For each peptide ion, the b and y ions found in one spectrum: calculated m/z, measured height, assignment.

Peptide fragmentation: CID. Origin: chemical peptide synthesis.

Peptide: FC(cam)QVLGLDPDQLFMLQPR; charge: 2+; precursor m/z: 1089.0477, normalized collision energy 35
- 308.11   0.007 [b2]
- 400.23   0.143 [y3]
- 436.16   0.043 [b3]
- 513.31   0.064 [y4]
- 535.23   0.086 [b4]
- 574.30   0.004 [y9++]
- 622.83   0.002 [y10++]
- 644.35   0.171 [y5]
- 648.32   0.163 [b5]
- 680.34   0.007 [y11++]
- 705.34   0.087 [b6]
- 791.42   0.188 [y6]
- 818.42   0.310 [b7]
- 821.93   0.024 [y14++]
- 871.47   0.022 [y15++]
- 904.51   0.080 [y7]
- 933.45   0.322 [b8]
- 935.50   0.098 [y16++]
- 1015.51   0.015 [y17++]
- 1030.50   0.025 [b9]
- 1032.57   0.092 [y8]
- 1145.53   0.022 [b10]
- 1147.59   0.015 [y9]
- 1244.65   1.000 [y10]
- 1273.59   0.053 [b11]
- 1359.67   0.792 [y11]
- 1386.67   0.100 [b12]
- 1472.76   0.131 [y12]
- 1529.78   0.555 [y13]
- 1533.74   0.089 [b13]
- 1642.86   0.174 [y14]
- 1664.78   0.058 [b14]
- 1741.93   0.040 [y15]
- 1777.87   0.145 [b15]
- 1869.99   0.006 [y16]
- 1905.92   0.171 [b16]

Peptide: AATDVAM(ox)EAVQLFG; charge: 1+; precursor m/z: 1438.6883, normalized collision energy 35
- 458.22   0.014 [b5]
- 529.26   0.023 [b6]
- 634.36   0.047 [y6]
- 676.30   0.037 [b7]
- 763.40   0.037 [y7]
- 805.34   0.038 [b8]
- 876.38   0.336 [b9]
- 910.43   0.041 [y8]
- 975.45   0.600 [b10]
- 981.47   0.044 [y9]
- 1080.54   0.010 [y10]
- 1103.50   0.333 [b11]
- 1216.59   1.000 [b12]
- 1363.66   0.203 [b13]

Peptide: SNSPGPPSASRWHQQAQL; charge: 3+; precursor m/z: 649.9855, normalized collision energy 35
- 202.08   0.040 [b2]
- 260.16   0.002 [y2]
- 289.11   0.051 [b3]
- 331.20   0.004 [y3]
- 386.17   0.003 [b4]
- 443.19   0.006 [b5]
- 459.26   0.013 [y4]
- 540.24   0.010 [b6]
- 577.30   0.379 [y9++]
- 587.31   0.018 [y5]
- 612.79   0.030 [b12++]
- 612.82   0.030 [y10++]
- 656.33   0.001 [y11++]
- 681.32   0.006 [b13++]
- 704.86   0.006 [y12++]
- 724.33   0.005 [b8]
- 724.37   0.005 [y6]
- 745.35   0.006 [b14++]
- 753.38   0.131 [y13++]
- 781.89   0.091 [y14++]
- 795.36   0.016 [b9]
- 809.38   0.015 [b15++]
- 830.42   1.000 [y15++]
- 873.94   0.291 [y16++]
- 882.40   0.007 [b10]
- 908.93   0.047 [b17++]
- 910.45   0.008 [y7]
- 1038.50   0.004 [b11]
- 1066.55   0.003 [y8]
- 1153.59   0.001 [y9]
- 1505.76   0.001 [y13]

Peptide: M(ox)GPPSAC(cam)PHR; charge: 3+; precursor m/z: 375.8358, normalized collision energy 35
- 156.59   0.005 [y2++]
- 175.12   0.048 [y1]
- 205.06   0.205 [b2]
- 205.12   0.205 [y3++]
- 285.13   0.070 [y4++]
- 302.12   0.037 [b3]
- 312.18   0.025 [y2]
- 320.65   0.053 [y5++]
- 364.17   0.134 [y6++]
- 399.17   0.011 [b4]
- 409.23   0.524 [y3]
- 412.70   0.555 [y7++]
- 461.22   1.000 [y8++]
- 476.19   0.037 [b9++]
- 486.20   0.026 [b5]
- 489.73   0.258 [y9++]
- 557.24   0.109 [b6]
- 569.26   0.037 [y4]
- 640.30   0.009 [y5]
- 717.27   0.014 [b7]
- 727.33   0.004 [y6]
- 824.38   0.011 [y7]

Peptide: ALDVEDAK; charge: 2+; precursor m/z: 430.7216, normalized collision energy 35
- 147.11   0.004 [y1]
- 185.13   0.249 [b2]
- 218.15   0.044 [y2]
- 300.16   0.082 [b3]
- 333.18   0.017 [y3]
- 338.66   0.006 [y6++]
- 395.20   0.026 [y7++]
- 399.22   0.047 [b4]
- 462.22   0.087 [y4]
- 528.27   0.012 [b5]
- 561.29   0.110 [y5]
- 643.29   0.052 [b6]
- 676.31   1.000 [y6]
- 714.33   0.008 [b7]
- 789.40   0.011 [y7]

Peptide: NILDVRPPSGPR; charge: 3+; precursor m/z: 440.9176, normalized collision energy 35
- 165.10   0.001 [y3++]
- 175.12   0.001 [y1]
- 228.13   0.188 [b2]
- 257.14   0.001 [y5++]
- 272.17   0.001 [y2]
- 305.67   0.007 [y6++]
- 329.19   0.001 [y3]
- 341.22   0.056 [b3]
- 356.21   0.006 [b6++]
- 383.72   0.026 [y7++]
- 404.74   0.003 [b7++]
- 416.23   0.003 [y4]
- 433.25   0.146 [y8++]
- 453.26   0.001 [b8++]
- 456.25   0.021 [b4]
- 490.77   0.196 [y9++]
- 496.78   0.001 [b9++]
- 513.28   0.002 [y5]
- 525.29   0.001 [b10++]
- 547.31   1.000 [y10++]
- 555.31   0.007 [b5]
- 603.85   0.007 [y11++]
- 610.33   0.016 [y6]
- 711.41   0.003 [b6]
- 766.43   0.001 [y7]